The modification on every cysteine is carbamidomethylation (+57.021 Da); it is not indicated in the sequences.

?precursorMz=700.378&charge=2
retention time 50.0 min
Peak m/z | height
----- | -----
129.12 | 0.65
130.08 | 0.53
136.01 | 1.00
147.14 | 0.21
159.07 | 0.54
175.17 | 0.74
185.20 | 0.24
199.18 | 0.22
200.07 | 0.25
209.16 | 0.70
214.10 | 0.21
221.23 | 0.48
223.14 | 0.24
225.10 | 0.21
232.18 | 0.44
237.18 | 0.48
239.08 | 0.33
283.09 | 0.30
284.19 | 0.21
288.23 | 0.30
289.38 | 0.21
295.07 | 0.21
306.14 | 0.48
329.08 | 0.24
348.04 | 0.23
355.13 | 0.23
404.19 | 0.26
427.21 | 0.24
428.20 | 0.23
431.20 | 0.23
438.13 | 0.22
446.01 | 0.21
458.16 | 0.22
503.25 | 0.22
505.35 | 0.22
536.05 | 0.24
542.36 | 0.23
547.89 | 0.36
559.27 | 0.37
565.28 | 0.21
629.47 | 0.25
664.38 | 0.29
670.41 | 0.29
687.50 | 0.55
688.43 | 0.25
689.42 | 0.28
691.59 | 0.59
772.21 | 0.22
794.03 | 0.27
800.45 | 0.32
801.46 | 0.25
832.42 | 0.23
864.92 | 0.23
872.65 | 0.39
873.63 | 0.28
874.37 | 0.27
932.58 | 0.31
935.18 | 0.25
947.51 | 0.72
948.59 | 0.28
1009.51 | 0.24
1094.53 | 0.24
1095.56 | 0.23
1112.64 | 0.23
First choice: AAYFFLQQAGKR (0.99)
Molecular formula: C66H98N18O16
From protein: Short-chain dehydrogenase/reductase SDR (MSMEI_4230, I7GBW4)
Position in protein: 120-131
Organism: Mycolicibacterium smegmatis
Order not fixed by the main ion series: A9-K11
Identified fragments: 175.17 is y(1), 431.20 is y(4), 559.27 is y(5), 687.50 is y(6), 800.45 is y(7), 947.51 is y(8), 1094.53 is y(9), 547.89 is y(9)++, 629.47 is y(10)++, 306.14 is b(3), 691.59 is precursor-H2O++, 136.01 is Imm-Y, 688.43 is y(6) isotope, 948.59 is y(8) isotope

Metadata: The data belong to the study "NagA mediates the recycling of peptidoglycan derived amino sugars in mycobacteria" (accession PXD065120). The sample material stems from Mycolicibacterium smegmatis. The peptides come from proteins digested with trypsin. Tandem mass spectra were obtained on Orbitrap Fusion. Fragment m/z values are accurate only to about 0.5.